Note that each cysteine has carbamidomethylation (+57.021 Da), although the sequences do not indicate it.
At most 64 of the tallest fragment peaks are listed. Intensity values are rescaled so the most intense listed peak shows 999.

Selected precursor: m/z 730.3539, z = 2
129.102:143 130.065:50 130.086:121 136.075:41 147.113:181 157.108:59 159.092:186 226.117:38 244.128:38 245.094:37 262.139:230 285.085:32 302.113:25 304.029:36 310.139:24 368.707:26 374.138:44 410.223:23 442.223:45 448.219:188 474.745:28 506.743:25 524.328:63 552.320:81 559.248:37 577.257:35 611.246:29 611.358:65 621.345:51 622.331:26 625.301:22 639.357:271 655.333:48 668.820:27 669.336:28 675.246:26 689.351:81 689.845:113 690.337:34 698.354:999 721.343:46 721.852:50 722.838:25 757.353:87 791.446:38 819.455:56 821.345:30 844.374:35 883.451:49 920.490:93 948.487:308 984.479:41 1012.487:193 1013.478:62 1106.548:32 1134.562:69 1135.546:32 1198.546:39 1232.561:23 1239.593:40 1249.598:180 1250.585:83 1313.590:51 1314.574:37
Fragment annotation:
mz,ion
147.113,y1 +K
262.139,y2 +D
448.219,y3 +W
577.257,y4 +E
821.345,y6 +PM(ox)
552.320,b6
639.357,b7 +S
368.707,b8^2+ +P
883.451,b9 +M(ox)
442.223,b9^2+
1012.487,b10 +E
506.743,b10^2+
1198.546,b11 +W
1313.590,b12 +D
129.102,y1-H2O
130.086,y1-NH3
244.128,y2-H2O
559.248,y4-H2O
757.353,y6-CH4SO
844.374,y7-CH4SO
1239.593,y12-CH4SO
621.345,b7-H2O
622.331,b7-NH3
948.487,b10-CH4SO
1134.562,b11-CH4SO
1249.598,b12-CH4SO
524.328,a6
611.358,a7
698.354,precursor-CH4SO^2+
721.343,precursor-H2O^2+
226.117,internal-PAG
374.138,internal-PM(ox)E
675.246,internal-PM(ox)EWD
159.092,imm(W)
721.852,precursor-H2O^2+ M+1
Top candidate: RPAGGISPM(ox)EWDK
Probability: 0.99
Other candidates: nothing close
Modified residues: oxidation on M9
Monoisotopic mass: 1458.6925 Da
Precursor mass error: +0.5 ppm
Cleavages seen: 7 of 12
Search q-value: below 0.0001
From protein: N-acetylneuraminate synthase (neuB, A0AAI8MNA6)
Taxon: Helicobacter cinaedi
Residues the ladder does not order: R1-I6

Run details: The sample analysed here came from Helicobacter cinaedi CCUG 18818 = ATCC BAA-847. Experimental condition: strain: ATCC BAA-847. Protease: trypsin. Acquired on Q Exactive HF.